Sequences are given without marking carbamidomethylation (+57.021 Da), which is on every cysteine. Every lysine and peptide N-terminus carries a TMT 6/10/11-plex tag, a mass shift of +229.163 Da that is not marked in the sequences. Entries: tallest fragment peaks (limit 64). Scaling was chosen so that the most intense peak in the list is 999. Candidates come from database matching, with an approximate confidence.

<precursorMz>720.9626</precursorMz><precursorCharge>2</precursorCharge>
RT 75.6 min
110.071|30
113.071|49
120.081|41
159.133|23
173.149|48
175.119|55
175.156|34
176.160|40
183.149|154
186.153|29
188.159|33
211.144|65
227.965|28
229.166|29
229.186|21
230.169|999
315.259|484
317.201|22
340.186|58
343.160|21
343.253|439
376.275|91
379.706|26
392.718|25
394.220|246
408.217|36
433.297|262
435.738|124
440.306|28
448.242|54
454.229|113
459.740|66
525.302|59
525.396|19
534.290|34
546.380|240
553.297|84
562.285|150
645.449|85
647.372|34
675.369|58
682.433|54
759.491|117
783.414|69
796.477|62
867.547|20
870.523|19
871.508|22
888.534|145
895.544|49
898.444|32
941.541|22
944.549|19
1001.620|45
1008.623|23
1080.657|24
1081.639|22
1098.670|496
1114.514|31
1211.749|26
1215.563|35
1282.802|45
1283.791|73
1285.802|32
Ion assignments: 376.275 (y1 +K), 433.297 (y2 +G), 546.380 (y3 +L), 645.449 (y4 +V), 759.491 (y5 +N), 888.534 (y6 +E), 1001.620 (y7 +I), 1098.670 (y8 +P), 343.253 (b1 +I), 440.306 (b2 +P), 682.433 (b4 +IE), 796.477 (b5 +N), 895.544 (b6 +V), 1008.623 (b7 +L), 870.523 (y6-H2O), 871.508 (y6-NH3), 1080.657 (y8-H2O), 1081.639 (y8-NH3), 315.259 (a1), 525.396 (a3), 867.547 (a6), 183.149 (internal PI-CO), 211.144 (internal PI), 340.186 (internal PIE), 343.160 (internal ENV), 454.229 (internal PIEN), 553.297 (internal PIENV), 230.169 (whole tag)
Leading candidate: IPIENVLGK
Confidence in the match: 99%
Modified residues: only the fixed ones; Calculated mass: 1439.9117 Da; Precursor error: -0.8 ppm; Share of listed intensity explained: 70%; Bond coverage: 8 of 8; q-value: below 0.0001; Residues the ladder does not order: none

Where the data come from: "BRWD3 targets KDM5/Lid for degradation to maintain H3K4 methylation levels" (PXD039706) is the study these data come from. The sample was obtained from Drosophila melanogaster. Conditions of this sample: material: embryos; time: 18-24 h after egg laying; extract: anti-HA immunoprecipitation; mixed conditions: BRWD3-HA IP and Oregon-R control IP, 3 replicates each. Digestion: trypsin. Fragmentation by HCD; spectra measured on Orbitrap Fusion.